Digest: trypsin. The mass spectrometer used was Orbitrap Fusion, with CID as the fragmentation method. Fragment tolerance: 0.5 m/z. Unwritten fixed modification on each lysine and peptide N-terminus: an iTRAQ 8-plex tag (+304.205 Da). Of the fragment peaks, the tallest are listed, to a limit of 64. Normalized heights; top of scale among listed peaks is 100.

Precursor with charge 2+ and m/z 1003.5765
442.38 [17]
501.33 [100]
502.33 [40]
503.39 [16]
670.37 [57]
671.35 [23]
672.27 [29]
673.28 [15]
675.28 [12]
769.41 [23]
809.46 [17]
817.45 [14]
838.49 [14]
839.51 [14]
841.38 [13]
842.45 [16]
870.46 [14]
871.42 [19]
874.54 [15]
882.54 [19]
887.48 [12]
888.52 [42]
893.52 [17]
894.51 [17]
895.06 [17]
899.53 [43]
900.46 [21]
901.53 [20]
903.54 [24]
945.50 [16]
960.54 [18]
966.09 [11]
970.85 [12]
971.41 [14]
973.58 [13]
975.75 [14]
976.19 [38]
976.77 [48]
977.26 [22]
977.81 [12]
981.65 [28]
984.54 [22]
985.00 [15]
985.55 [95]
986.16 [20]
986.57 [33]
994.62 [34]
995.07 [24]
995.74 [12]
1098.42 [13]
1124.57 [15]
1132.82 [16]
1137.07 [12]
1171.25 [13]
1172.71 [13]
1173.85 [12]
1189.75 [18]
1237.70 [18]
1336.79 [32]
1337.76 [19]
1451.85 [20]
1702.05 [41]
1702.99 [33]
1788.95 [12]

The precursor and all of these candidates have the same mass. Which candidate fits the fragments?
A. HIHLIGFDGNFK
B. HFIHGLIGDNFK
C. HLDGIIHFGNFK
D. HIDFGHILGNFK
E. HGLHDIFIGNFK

HIDFGHILGNFK, option D. The matched b and y ions number 5 for A, 2 for B, 6 for C, 13 for D and 6 for E.

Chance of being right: 99%
Interpreted peaks:
* 442.38 = b1
* 670.37 = b3
* 671.35 = b3 iso1
* 769.41 = y4
* 817.45 = b4
* 874.54 = b5
* 882.54 = y5
* 994.62 = p-18^2+
* 1124.57 = b7
* 1132.82 = y7
* 1172.71 = y8-17
* 1173.85 = y8-17 iso1
* 1189.75 = y8
* 1237.70 = b8
* 1336.79 = y9
* 1337.76 = y9 iso1
* 1451.85 = y10